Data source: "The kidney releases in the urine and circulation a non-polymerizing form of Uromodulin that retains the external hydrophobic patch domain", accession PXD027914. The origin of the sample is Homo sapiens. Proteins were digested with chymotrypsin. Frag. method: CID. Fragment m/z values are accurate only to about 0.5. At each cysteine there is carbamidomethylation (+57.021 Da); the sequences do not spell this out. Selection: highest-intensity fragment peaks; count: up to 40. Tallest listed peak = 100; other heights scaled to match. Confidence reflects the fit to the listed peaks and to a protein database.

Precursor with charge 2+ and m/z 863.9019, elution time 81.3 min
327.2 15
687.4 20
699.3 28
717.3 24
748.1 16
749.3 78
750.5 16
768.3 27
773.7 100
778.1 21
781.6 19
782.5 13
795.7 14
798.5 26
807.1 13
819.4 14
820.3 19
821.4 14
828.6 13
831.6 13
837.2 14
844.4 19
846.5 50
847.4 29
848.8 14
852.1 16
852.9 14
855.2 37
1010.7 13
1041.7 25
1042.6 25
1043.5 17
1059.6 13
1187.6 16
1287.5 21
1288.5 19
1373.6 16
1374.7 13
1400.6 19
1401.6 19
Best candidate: NLVISDLRM[+15.9949]EDAGDY
Confidence: 0.98
Modified residues: oxidation on M9
Molecular formula: C72H115N19O28S
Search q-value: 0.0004
From protein: SLAM family member 5 (CD84, Q9UIB8)
Position in protein: 93-107
Stretches of unproven order: L2-V3, S5-E10, D11-A12, G13-D14
Ions assigned:
327.2: b_3
687.4: b_12++
773.7: b_14++
807.1: y_14++
855.2: precursor-H2O++
1041.7: b_9-NH3
1187.6: b_10
1287.5: y_11
1288.5: y_11 iso1
1373.6: b_12
1374.7: b_12 iso1
1400.6: y_12
1401.6: y_12 iso1